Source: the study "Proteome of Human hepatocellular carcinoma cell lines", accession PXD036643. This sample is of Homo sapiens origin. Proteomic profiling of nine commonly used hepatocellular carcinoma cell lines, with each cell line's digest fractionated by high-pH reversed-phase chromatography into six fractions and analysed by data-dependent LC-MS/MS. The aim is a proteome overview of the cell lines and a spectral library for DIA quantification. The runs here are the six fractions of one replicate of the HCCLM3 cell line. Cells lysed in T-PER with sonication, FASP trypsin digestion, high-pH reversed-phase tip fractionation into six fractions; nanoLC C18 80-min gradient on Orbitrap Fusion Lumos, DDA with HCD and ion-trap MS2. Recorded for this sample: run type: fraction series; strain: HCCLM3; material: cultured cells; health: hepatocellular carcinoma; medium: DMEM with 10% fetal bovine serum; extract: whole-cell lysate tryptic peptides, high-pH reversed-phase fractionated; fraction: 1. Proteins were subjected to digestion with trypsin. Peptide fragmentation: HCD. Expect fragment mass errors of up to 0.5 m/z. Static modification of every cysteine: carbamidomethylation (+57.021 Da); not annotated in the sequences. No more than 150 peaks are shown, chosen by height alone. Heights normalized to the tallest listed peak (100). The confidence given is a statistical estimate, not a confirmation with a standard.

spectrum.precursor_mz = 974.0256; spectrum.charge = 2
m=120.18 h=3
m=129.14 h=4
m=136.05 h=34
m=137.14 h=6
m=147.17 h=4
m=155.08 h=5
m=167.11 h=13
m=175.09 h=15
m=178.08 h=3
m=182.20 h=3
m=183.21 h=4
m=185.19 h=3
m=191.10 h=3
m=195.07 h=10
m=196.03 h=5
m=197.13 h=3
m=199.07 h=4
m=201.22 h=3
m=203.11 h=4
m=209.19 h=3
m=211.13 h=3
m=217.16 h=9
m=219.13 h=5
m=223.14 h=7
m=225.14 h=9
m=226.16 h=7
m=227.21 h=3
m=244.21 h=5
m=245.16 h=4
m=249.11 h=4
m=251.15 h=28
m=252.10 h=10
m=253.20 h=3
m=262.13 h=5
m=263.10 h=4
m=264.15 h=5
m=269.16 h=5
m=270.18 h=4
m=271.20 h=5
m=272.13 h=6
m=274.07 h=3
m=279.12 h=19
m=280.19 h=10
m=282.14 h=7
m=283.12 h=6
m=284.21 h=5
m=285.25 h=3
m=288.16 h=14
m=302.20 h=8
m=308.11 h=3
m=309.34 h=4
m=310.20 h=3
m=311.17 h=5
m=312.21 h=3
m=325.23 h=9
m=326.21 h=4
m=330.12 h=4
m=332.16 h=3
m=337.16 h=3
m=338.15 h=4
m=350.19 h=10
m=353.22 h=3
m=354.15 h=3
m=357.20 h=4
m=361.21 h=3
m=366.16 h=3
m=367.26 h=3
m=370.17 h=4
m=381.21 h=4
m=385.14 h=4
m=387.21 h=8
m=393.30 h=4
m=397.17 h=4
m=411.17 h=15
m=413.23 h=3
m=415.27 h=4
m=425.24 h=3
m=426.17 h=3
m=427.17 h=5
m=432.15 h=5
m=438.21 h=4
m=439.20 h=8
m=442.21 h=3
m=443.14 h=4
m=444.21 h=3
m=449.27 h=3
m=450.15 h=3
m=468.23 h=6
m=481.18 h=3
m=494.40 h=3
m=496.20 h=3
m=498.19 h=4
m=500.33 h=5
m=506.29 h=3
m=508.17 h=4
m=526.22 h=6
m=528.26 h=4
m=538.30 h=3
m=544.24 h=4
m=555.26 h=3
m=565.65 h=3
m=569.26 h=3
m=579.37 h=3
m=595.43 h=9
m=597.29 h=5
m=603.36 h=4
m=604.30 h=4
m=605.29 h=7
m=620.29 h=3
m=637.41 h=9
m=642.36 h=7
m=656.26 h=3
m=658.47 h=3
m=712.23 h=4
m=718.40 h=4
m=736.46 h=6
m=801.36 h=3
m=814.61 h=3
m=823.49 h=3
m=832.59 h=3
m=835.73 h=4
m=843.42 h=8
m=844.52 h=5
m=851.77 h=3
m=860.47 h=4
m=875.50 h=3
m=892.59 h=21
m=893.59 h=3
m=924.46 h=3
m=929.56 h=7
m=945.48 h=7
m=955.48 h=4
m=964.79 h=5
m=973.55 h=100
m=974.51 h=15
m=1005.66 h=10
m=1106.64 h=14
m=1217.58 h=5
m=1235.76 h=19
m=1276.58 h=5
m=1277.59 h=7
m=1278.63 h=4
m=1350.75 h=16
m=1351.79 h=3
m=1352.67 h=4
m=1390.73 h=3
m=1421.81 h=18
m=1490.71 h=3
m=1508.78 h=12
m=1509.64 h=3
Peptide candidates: {"MLGHSADETIGVVHLVLR": "99%"}
Calculated mass: 1946.0408 Da | Error: -2.1 ppm | Share of listed intensity explained: 27% | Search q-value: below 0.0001 | Organism: Homo sapiens | Order not shown by the fragments: M1-L2, G11-V12
Ions assigned: 175.09 is y1 | 217.16 is a2 | 245.16 is b2 | 271.20 is y2-NH3 | 274.07 is a3 | 288.16 is y2 | 302.20 is b3 | 387.21 is y3 | 411.17 is a4 | 439.20 is b4 | 498.19 is a5 | 500.33 is y4 | 508.17 is b5-H2O | 526.22 is b5 | 569.26 is a6 | 597.29 is b6 | 637.41 is y5 | 712.23 is b7 | 736.46 is y6 | 875.50 is y8-NH3 | 892.59 is y8 | 893.59 is y8 isotope | 1005.66 is y9 | 1106.64 is y10 | 1235.76 is y11 | 1350.75 is y12 | 1351.79 is y12 isotope | 1421.81 is y13 | 1508.78 is y14 | 1509.64 is y14 isotope